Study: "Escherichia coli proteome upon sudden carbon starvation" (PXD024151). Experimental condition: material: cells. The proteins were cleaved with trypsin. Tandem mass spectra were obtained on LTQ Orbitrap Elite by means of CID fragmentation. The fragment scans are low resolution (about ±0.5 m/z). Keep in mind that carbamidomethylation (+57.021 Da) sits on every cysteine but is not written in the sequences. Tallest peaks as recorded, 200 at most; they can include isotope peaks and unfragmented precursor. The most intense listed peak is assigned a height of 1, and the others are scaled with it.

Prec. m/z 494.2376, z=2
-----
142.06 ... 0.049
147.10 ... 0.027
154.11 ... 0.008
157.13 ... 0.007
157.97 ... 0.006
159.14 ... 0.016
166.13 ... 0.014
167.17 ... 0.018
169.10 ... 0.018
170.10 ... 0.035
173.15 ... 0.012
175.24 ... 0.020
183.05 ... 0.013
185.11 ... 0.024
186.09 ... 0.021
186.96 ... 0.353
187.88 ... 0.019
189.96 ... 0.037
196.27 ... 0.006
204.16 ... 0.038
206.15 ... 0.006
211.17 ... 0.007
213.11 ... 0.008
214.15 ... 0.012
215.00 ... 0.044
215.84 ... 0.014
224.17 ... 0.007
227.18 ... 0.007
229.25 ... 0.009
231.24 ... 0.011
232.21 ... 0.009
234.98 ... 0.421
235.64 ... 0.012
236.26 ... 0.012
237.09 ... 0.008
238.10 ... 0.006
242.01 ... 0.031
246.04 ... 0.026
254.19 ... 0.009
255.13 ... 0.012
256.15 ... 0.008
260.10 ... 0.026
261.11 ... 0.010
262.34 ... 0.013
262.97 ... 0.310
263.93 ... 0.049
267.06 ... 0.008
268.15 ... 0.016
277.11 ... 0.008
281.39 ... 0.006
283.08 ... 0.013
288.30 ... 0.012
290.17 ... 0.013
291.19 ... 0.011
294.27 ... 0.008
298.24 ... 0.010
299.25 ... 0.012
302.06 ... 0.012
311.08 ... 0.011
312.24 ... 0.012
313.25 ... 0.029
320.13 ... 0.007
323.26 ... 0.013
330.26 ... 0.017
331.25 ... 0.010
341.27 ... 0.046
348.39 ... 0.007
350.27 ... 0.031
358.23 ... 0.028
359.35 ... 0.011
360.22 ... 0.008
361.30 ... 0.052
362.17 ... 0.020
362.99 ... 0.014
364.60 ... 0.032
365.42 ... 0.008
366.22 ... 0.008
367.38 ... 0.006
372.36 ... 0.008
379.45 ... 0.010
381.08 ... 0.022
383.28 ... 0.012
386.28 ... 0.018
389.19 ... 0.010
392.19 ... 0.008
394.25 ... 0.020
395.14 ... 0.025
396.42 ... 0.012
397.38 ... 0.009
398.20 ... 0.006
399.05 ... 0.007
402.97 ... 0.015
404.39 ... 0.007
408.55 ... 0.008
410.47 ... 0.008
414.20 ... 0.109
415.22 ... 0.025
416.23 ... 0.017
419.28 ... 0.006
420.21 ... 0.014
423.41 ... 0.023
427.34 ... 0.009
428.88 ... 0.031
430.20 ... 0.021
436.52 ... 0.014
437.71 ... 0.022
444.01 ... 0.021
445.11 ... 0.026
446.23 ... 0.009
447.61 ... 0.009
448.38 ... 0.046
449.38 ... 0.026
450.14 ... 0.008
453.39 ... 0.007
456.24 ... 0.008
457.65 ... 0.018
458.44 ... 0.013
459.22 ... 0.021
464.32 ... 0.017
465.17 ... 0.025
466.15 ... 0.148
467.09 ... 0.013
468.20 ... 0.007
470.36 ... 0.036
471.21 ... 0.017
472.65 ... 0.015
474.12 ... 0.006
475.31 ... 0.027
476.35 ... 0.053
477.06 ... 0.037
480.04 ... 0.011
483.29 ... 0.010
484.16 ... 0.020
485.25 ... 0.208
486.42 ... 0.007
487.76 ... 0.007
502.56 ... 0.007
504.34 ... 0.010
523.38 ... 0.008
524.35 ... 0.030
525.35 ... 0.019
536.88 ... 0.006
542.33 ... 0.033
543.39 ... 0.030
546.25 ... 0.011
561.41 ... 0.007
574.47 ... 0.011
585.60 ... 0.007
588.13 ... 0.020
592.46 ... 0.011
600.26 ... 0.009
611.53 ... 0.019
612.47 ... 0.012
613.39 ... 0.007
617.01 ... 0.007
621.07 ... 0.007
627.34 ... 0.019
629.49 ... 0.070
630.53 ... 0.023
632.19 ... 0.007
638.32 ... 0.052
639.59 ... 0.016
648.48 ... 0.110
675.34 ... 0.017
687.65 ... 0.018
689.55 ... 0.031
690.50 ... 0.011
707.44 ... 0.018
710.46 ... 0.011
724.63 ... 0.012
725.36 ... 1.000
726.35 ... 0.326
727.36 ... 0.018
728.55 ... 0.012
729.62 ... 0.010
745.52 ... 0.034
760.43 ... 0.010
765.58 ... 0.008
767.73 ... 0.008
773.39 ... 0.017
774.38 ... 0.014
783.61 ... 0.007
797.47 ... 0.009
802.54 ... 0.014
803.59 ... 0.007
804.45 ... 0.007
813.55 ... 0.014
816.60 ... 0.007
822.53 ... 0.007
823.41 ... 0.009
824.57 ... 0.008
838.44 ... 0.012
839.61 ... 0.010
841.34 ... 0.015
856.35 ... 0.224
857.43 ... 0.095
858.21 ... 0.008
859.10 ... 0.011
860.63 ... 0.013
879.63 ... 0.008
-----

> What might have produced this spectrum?
MMSNYTLK (0.99)

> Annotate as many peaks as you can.
147.10 (y1); 234.98 (a2); 260.10 (y2); 262.97 (b2); 361.30 (y3); 485.25 (p-H2O^2); 524.35 (y4); 638.32 (y5); 725.36 (y6); 726.35 (y6 M+1); 856.35 (y7); 857.43 (y7 M+1)

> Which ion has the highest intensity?
Ion: y6. m/z: 725.36. Corresponds to the last 6 residues (SNYTLK), charge 1+.

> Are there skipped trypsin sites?
It has none.

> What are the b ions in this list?
b2.